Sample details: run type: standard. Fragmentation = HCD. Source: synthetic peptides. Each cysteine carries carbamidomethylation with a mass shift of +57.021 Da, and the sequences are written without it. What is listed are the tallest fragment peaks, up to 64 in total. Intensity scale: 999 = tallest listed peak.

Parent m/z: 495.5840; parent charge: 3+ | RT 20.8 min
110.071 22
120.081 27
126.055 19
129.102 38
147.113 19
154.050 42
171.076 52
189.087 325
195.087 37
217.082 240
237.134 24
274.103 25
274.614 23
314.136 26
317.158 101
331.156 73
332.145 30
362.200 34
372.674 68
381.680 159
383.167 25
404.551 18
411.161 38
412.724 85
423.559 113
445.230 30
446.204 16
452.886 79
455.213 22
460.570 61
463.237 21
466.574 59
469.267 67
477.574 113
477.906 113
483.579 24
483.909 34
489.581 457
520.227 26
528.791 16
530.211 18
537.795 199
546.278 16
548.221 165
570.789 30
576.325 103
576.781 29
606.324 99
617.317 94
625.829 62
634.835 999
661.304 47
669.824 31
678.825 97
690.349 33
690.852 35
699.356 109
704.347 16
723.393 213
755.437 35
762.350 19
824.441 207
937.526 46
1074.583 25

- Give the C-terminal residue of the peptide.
  Lysine, symbol K.

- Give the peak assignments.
  Imm-H: 110.071
Imm-F: 120.081
y1-18: 129.102
y1: 147.113
a2: 189.087
internal GH: 195.087
b2: 217.082
b3: 274.103
b5^2: 274.614
b6^2: 331.156
internal GHH: 332.145
y5^2: 362.200
b7-18^2: 372.674
b7^2: 381.680
a4: 383.167
y9^3: 404.551
b4: 411.161
y6^2: 412.724
y10^3: 423.559
internal GHHI: 445.230
b8-18^2: 446.204
b8^2: 455.213
y11^3: 466.574
y7^2: 469.267
prec-18^3: 489.581
a5: 520.227
y8-18^2: 528.791
b5-18: 530.211
y8^2: 537.795
b5: 548.221
y4: 576.325
b10^2: 576.781
y9^2: 606.324
y10-18^2: 625.829
y10^2: 634.835
b6: 661.304
b11^2: 669.824
y11-18^2: 690.349
y11-18^2 M+1: 690.852
y11^2: 699.356
y5: 723.393
b7: 762.350
y6: 824.441
y7: 937.526
y8: 1074.583

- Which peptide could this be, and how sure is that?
  1. SEGHHITFSRWK, confident